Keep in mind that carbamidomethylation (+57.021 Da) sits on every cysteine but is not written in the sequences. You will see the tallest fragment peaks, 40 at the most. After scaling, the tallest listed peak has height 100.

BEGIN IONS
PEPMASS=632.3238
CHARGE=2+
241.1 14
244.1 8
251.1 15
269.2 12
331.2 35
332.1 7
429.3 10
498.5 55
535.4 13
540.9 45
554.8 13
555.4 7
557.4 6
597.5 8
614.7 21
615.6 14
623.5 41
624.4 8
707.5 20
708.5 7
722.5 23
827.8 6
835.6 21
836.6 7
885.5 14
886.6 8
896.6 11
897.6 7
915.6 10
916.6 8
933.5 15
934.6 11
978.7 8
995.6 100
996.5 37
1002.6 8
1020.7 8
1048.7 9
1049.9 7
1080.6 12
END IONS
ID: (+42.01)-LICQATGFSPK, medium
Measured neutral mass: 1262.633 Da
Peaks accounted for: 244.1 [y2] | 251.1 [b2-H2O] | 269.2 [b2] | 331.2 [y3] | 429.3 [b3] | 498.5 [y9 2+] | 535.4 [y5] | 554.8 [y10 2+] | 557.4 [b4] | 623.5 [prec-H2O 2+] | 707.5 [y7] | 708.5 [y7 13C] | 835.6 [y8] | 836.6 [y8 13C] | 915.6 [b8-H2O] | 933.5 [b8] | 934.6 [b8 13C] | 978.7 [y9-NH3] | 995.6 [y9] | 996.5 [y9 13C] | 1002.6 [b9-H2O] | 1020.7 [b9]

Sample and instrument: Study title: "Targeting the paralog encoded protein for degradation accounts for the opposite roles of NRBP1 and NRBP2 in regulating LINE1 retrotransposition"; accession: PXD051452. The sample was prepared from Homo sapiens. The digest was prepared with trypsin. Fragment masses are of low resolution, good to about 0.5 m/z.